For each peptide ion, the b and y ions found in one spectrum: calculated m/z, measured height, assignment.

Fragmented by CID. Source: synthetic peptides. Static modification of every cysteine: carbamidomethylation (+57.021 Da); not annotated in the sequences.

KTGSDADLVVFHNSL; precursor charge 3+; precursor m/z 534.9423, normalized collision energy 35
736.36	100 b14++
716.37	67 y6
617.30	49 y5
358.69	39 y6++
788.38	39 b8
444.23	35 b9++
887.45	28 b9
493.76	21 b10++
394.69	18 b8++
737.86	17 y14++
470.24	15 y4
692.85	11 b13++
675.29	10 b7
408.22	9 y7++
567.30	9 b11++
815.44	9 y7
635.82	7 b12++
464.77	4 y8++
489.23	4 b5
333.18	3 y3
219.13	2 y2
522.28	2 y9++
560.27	2 b6
986.52	2 b10
245.12	1 b5++
309.16	1 y5++
374.20	1 b4
658.83	1 y12++
687.34	1 y13++

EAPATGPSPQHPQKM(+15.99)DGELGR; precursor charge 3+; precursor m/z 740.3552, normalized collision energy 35
875.42	100 y16++
846.91	76 y15++
925.94	42 y17++
1009.99	24 y19++
573.78	12 y10++
754.87	12 y13++
961.46	12 y18++
531.29	6 y5
470.22	3 b5
642.31	3 y11++
646.32	3 y6
713.86	3 b14++
798.38	3 y14++
844.89	3 b16++

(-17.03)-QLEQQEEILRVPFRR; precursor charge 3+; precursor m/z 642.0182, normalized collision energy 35
593.36	100 y9++
721.91	96 y11++
528.84	58 y8++
575.34	57 y4
657.89	48 y10++
785.94	47 y12++
875.47	47 b14++
472.30	30 y7++
239.65	27 y3++
354.17	27 b3
610.28	27 b5
739.33	23 b6
482.22	22 b4
723.88	21 b12++
415.76	20 y6++
850.47	20 y13++
288.17	17 y4++
225.12	16 b2
868.37	13 b7
337.71	9 y5++
674.41	9 y5
625.82	8 b10++
478.29	7 y3
1250.64	7 b10
1056.68	5 y8
1349.71	5 b11
675.36	4 b11++
981.45	4 b8
830.51	3 y6
797.42	2 b13++
943.59	2 y7

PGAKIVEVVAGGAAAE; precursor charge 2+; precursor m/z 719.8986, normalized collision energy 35
893.55	100 b9
794.48	92 b8
964.58	69 b10
695.41	39 b7
546.25	38 y7
610.85	38 b14++
645.32	37 y8
575.33	36 b13++
566.37	35 b6
646.37	26 b15++
1149.66	22 b13
475.21	19 y6
873.43	18 y10
1021.60	15 b11
354.21	11 b4
1078.63	11 b12
539.82	10 b12++
1220.70	10 b14
467.30	9 b5
744.39	8 y9
482.79	6 b10++
972.50	6 y11
290.13	5 y3
671.37	5 y15++
219.10	3 y2
226.12	3 b3
361.17	3 y4
418.19	3 y5
447.28	3 b9++
642.86	3 y14++
607.34	2 y13++
1291.74	2 b15
397.74	1 b8++
1085.58	1 y12

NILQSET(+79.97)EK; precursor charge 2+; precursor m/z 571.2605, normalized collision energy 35
914.39	100 y7
228.13	29 b2
341.22	23 b3
673.24	22 y5
514.24	13 y8++
457.17	12 y3
801.30	11 y6
469.28	7 b4
556.31	4 b5
586.21	3 y4
685.35	3 b6
995.41	2 b8
276.16	1 y2
401.15	1 y6++

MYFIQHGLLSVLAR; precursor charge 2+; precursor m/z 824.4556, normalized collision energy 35
965.59	100 y9
1093.65	62 y10
677.40	55 y12++
442.18	39 b3
658.42	24 y6
545.34	21 y5
828.53	17 y8
1103.57	16 b9
771.51	14 y7
990.49	14 b8
1206.73	14 y11
295.11	13 b2
758.94	13 y13++
603.87	12 y11++
483.30	10 y9++
555.26	8 b4
683.32	8 b5
359.24	6 y3
458.31	6 y4
877.40	6 b7
1353.80	5 y12
1402.76	5 b12
1473.79	5 b13
552.29	3 b9++
1190.60	3 b10
737.40	2 b13++
1289.67	2 b11
547.33	1 y10++
595.80	1 b10++

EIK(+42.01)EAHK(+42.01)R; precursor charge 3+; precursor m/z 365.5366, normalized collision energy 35
341.69	100 y5++
426.74	62 y6++
277.16	37 y4++
345.22	29 y2
241.65	5 y3++